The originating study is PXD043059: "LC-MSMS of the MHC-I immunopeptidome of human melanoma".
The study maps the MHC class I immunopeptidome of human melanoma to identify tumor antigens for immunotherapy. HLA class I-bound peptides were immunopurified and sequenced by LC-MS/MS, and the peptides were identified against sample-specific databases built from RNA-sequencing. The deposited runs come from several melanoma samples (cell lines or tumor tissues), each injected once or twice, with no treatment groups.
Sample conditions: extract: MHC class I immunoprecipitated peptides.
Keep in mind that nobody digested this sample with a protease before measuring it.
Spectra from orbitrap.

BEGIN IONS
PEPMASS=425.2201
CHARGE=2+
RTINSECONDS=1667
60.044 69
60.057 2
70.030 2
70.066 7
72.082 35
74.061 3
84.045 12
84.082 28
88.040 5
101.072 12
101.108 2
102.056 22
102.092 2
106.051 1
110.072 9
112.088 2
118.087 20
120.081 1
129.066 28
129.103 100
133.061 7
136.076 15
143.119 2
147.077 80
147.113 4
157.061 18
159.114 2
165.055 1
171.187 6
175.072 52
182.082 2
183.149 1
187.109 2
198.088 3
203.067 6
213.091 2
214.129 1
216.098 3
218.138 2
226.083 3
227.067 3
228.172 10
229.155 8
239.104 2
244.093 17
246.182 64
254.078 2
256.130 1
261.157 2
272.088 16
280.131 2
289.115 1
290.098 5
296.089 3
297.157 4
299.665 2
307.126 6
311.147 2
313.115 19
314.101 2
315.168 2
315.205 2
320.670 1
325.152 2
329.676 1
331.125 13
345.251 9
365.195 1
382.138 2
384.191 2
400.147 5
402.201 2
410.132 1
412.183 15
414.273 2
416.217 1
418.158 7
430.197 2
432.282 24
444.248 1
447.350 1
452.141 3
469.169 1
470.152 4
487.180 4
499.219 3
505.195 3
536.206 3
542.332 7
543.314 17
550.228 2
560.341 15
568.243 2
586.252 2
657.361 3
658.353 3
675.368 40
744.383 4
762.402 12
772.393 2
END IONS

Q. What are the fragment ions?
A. 118.087 -> y1, 246.182 -> y2, 345.251 -> y3, 432.282 -> y4, 560.341 -> y5, 675.368 -> y6, 762.402 -> y7, 175.072 -> b2, 290.098 -> b3, 418.158 -> b4, 505.195 -> b5, 228.172 -> y2-H2O, 229.155 -> y2-NH3, 414.273 -> y4-H2O, 542.332 -> y5-H2O, 543.314 -> y5-NH3, 657.361 -> y6-H2O, 329.676 -> y6-NH3++, 744.383 -> y7-H2O, 157.061 -> b2-H2O, 272.088 -> b3-H2O, 400.147 -> b4-H2O, 487.180 -> b5-H2O, 586.252 -> b6-H2O, 60.044 -> a1, 147.077 -> a2, 416.217 -> parent-H2O++, 159.114 -> internal-SV-CO, 187.109 -> internal-SV, 198.088 -> internal-QS-H2O, 203.067 -> internal-SD, 216.098 -> internal-QS, 244.093 -> internal-DQ, 297.157 -> internal-QSV-H2O, 313.115 -> internal-SDQ-H2O, 315.168 -> internal-QSV, 315.205 -> internal-SVK, 331.125 -> internal-SDQ, 430.197 -> internal-DQSV, 72.082 -> imm. V, 84.045 -> imm. Q-NH3, 84.082 -> imm. K-NH3, 88.040 -> imm. D, 101.072 -> imm. Q, 101.108 -> imm. K

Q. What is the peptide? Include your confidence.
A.
1) SSDQSVKV, 0.99

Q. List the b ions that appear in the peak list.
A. b2, b3, b4 and b5.

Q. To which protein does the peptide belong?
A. Nucleoporin SEH1 (SEH1L, Q96EE3), residues 31 to 38.

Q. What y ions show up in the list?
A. y1, y2, y3, y4, y5, y6 and y7.